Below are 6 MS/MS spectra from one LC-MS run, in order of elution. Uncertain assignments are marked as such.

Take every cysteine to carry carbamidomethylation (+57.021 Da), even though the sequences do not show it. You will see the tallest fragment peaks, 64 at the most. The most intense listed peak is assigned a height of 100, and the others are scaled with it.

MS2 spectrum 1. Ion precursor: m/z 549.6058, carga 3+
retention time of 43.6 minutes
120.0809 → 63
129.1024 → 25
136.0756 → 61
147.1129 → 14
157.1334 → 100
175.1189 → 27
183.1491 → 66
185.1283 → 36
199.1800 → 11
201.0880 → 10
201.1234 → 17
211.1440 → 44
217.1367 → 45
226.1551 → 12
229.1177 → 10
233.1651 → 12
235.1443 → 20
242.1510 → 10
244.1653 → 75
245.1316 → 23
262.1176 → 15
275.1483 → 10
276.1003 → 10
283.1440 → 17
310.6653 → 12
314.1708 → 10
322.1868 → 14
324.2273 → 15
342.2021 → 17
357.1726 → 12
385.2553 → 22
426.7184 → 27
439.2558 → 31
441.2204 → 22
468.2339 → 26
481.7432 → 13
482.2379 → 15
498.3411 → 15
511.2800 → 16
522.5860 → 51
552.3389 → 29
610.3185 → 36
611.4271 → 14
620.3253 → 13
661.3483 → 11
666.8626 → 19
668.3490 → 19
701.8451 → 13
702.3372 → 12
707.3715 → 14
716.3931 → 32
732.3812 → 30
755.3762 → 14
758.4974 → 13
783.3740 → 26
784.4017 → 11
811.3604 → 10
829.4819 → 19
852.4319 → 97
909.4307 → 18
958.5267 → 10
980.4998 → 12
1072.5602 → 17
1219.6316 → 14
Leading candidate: YVSMGVVSDGSYGVPK via the M+2 peak
P(correct): 75%
Other possibilities: anything else [25%]
Interpreted peaks: 129.10 y1-H2O, 136.08 imm Y, 147.11 y1, 226.16 y2-H2O, 235.14 a2, 244.17 y2, 245.13 b2-H2O, 707.37 y7, 909.43 y9

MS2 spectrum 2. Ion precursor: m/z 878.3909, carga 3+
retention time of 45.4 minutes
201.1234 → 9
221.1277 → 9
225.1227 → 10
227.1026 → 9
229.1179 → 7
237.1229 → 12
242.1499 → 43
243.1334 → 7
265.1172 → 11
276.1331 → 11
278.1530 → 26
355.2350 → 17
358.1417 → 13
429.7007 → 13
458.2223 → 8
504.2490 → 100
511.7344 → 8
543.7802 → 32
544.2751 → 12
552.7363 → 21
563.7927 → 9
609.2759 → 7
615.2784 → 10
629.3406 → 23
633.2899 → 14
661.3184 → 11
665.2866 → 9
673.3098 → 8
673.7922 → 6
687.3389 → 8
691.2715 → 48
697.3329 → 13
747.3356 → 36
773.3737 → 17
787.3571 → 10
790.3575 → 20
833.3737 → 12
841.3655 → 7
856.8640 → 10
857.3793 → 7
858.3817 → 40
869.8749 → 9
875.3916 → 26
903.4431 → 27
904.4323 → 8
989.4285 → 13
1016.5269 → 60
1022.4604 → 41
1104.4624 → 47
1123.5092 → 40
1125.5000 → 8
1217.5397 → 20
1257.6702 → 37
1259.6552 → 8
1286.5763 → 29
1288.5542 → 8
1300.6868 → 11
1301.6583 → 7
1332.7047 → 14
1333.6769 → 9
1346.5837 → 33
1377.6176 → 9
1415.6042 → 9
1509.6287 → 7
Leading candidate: KEAENTNAMDLEYTFQNEPEMK via the M+1 peak
P(correct): 99%
Other possibilities: none close
Interpreted peaks: 201.12 internal DL-CO, 225.12 internal LE-H2O, 227.10 internal EP, 229.12 internal DL, 237.12 internal YT-CO, 243.13 internal LE, 265.12 internal YT, 276.13 internal FQ, 278.15 y2, 358.14 internal PEM, 429.70 b8^2+, 458.22 b4, 504.25 y4, 511.73 y8^2+, 552.74 b10^2+, 609.28 b11^2+, 615.28 y5-H2O, 633.29 y5, 665.29 b12-NH3^2+, 673.31 b6, 673.79 b12^2+, 747.34 y6, 787.36 b7, 841.37 b8-NH3, 857.38 y7-H2O, 858.38 b8, 875.39 y7, 989.43 b9, 1022.46 y8, 1104.46 b10, 1123.51 y9, 1217.54 b11, 1286.58 y10, 1346.58 b12, 1415.60 y11, 1509.63 b13

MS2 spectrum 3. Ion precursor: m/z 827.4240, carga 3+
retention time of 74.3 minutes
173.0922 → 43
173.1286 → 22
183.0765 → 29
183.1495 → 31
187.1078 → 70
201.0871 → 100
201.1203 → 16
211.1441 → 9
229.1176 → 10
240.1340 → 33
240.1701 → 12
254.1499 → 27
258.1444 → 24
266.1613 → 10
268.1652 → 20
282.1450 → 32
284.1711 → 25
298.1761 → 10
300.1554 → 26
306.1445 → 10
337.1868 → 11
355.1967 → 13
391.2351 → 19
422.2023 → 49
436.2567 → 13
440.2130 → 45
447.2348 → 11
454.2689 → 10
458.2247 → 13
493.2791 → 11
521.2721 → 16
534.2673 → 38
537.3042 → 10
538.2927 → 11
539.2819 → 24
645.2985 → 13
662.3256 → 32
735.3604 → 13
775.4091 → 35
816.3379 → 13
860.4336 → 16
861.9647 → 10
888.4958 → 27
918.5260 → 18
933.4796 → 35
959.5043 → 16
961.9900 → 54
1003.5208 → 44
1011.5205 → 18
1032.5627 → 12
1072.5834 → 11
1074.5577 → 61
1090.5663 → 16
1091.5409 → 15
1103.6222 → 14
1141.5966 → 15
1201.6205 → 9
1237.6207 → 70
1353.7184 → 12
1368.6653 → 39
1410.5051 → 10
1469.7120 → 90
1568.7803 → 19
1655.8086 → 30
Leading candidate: EAVGTVGPISVTMYADLLQSYHK via the M+1 peak
P(correct): 99%
Other possibilities: none close
Interpreted peaks: 173.09 a2, 183.08 b2-H2O, 183.15 internal PI-CO, 187.11 internal SV, 201.09 b2, 211.14 internal PI, 229.12 internal DL, 240.13 internal VGT-H2O, 254.15 internal VGP, 258.14 internal VGT, 266.16 y2-H2O, 268.17 internal GPI, 282.15 b3-H2O, 284.17 y2, 298.18 internal PIS, 300.16 b3, 355.20 internal TVGP, 440.21 b5-H2O, 447.23 y3, 458.22 b5, 534.27 y4, 539.28 b6-H2O, 645.30 y5-NH3, 662.33 y5, 735.36 y12^2+, 775.41 y6, 888.50 y7, 933.48 y16^2+, 961.99 y17^2+, 1003.52 y8, 1011.52 y18^2+, 1074.56 y9, 1090.57 y20^2+, 1237.62 y10, 1368.67 y11, 1469.71 y12, 1568.78 y13, 1655.81 y14

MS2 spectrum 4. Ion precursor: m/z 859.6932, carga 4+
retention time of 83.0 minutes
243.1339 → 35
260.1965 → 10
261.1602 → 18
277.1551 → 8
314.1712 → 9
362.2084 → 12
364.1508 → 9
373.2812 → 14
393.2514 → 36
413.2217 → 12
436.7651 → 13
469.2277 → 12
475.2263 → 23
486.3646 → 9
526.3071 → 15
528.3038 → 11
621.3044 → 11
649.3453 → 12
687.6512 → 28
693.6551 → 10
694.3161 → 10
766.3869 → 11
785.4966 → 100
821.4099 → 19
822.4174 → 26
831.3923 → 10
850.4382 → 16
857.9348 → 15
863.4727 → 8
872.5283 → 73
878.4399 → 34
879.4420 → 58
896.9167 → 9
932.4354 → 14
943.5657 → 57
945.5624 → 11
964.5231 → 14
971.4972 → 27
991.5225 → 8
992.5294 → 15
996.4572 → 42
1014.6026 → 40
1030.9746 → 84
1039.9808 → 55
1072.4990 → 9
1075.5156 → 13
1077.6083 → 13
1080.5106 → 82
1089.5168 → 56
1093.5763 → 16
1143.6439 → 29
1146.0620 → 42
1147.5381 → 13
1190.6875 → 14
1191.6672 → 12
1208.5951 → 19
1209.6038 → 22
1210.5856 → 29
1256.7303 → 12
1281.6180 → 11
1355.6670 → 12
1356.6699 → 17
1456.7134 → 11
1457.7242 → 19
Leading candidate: NSNSLIHWTLDSAEHSAQSVLEAASPAMILLK via the M+2 peak
P(correct): 90%
Other possibilities: none close
Interpreted peaks: 243.13 internal LE, 260.20 y2, 314.17 internal LEA, 373.28 y3, 393.25 y7^2+, 413.22 internal PAMI, 436.77 y8^2+, 486.36 y4, 526.31 internal PAMIL, 693.66 b19^3+, 766.39 b7, 785.50 y7, 872.53 y8, 896.92 b16^2+, 932.44 b17^2+, 943.57 y9, 996.46 b18^2+, 1014.60 y10, 1030.97 b19-H2O^2+, 1039.98 b19^2+, 1080.51 b20-H2O^2+, 1089.52 b20^2+, 1143.64 y11, 1146.06 b21^2+, 1210.59 b22^2+, 1256.73 y12, 1281.62 b11

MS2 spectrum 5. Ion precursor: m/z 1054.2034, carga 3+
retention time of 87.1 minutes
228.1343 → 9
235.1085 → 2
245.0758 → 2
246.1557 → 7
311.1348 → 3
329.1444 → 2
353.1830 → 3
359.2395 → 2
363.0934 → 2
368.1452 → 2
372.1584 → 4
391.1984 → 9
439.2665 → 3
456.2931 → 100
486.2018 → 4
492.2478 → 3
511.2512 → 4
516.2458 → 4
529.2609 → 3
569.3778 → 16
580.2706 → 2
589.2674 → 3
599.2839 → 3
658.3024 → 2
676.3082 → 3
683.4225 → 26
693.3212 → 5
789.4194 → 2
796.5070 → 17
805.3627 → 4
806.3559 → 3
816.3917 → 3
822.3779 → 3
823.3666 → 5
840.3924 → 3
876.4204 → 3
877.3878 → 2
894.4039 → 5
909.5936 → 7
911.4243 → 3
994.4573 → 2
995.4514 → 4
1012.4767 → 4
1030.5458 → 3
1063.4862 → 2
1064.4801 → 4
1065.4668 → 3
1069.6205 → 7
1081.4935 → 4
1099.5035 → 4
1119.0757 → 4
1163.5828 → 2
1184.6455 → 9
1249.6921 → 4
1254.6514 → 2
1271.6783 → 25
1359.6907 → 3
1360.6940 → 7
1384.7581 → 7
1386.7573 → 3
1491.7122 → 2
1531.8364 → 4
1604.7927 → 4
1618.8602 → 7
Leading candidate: NLYTNSFATSPSGSISFLSDCLLNIPIAR via the M+2 peak
P(correct): 99%
Other possibilities: none close
Interpreted peaks: 228.13 b2, 235.11 internal SF, 246.16 y2, 329.14 internal SPSG, 359.24 y3, 391.20 b3, 439.27 y4-NH3, 456.29 y4, 492.25 b4, 529.26 internal PSGSIS, 569.38 y5, 589.27 b5-NH3, 683.42 y6, 693.32 b6, 796.51 y7, 822.38 b7-H2O, 823.37 b7-NH3, 840.39 b7, 894.40 b8-NH3, 909.59 y8, 911.42 b8, 994.46 b9-H2O, 995.45 b9-NH3, 1012.48 b9, 1030.55 y19^2+, 1069.62 y9, 1081.49 b10-H2O, 1099.50 b10, 1184.65 y10, 1254.65 y11-NH3, 1271.68 y11, 1384.76 y12, 1531.84 y13, 1618.86 y14

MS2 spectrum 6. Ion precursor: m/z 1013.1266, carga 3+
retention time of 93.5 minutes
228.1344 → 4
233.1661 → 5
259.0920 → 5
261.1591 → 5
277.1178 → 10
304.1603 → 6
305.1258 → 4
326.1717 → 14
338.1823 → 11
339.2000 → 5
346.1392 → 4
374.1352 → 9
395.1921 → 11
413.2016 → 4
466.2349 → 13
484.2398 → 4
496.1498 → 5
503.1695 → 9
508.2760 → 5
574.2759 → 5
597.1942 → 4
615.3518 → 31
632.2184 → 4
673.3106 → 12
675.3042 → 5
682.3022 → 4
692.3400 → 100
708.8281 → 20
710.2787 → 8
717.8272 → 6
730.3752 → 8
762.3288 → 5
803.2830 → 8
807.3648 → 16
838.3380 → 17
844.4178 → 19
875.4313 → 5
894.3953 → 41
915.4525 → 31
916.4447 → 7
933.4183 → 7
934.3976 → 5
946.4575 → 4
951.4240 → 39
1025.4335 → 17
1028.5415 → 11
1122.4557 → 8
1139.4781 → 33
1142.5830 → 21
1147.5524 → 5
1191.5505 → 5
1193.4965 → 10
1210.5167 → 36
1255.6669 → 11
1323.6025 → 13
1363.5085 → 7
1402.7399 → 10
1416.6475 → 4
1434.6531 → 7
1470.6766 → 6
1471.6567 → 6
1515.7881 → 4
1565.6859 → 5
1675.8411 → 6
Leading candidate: N(+0.98)GYCTLQLPVESAMFLANMSDPEQYR via the M+2 peak
P(correct): 90%
Other possibilities: none close
Interpreted peaks: 233.17 internal FL-CO, 261.16 internal FL, 326.17 internal PVE, 338.18 y2, 339.20 internal QLP, 413.20 internal PVES, 466.23 y3, 484.24 internal PVESA, 496.15 b4, 597.19 b5, 675.30 y5-NH3, 692.34 y5, 710.28 b6, 807.36 y6, 838.34 b7, 894.40 y7, 933.42 b8-H2O, 934.40 b8-NH3, 951.42 b8, 1025.43 y8, 1122.46 y9-NH3, 1139.48 y9, 1147.55 b10, 1193.50 y10-NH3, 1210.52 y10, 1323.60 y11, 1416.65 b13-H2O, 1434.65 b13, 1470.68 y12, 1565.69 b14

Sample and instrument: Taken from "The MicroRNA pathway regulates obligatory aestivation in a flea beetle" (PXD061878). The sample was sourced from Psylliodes chrysocephalus. The study asks whether the microRNA pathway regulates obligatory summer dormancy (aestivation) in the cabbage stem flea beetle. Female adults fed dsRNA against Dicer-1 and Drosha, or control dsRNA against GFP, were sampled before aestivation (5 days) and during aestivation (15 days), with controls also at 30 days. Whole-body proteomes were compared by label-free quantification. Sample details: material: whole body, adult females (pool of 4). Proteolysis: trypsin. Precursors were fragmented using HCD; instrument: Q Exactive.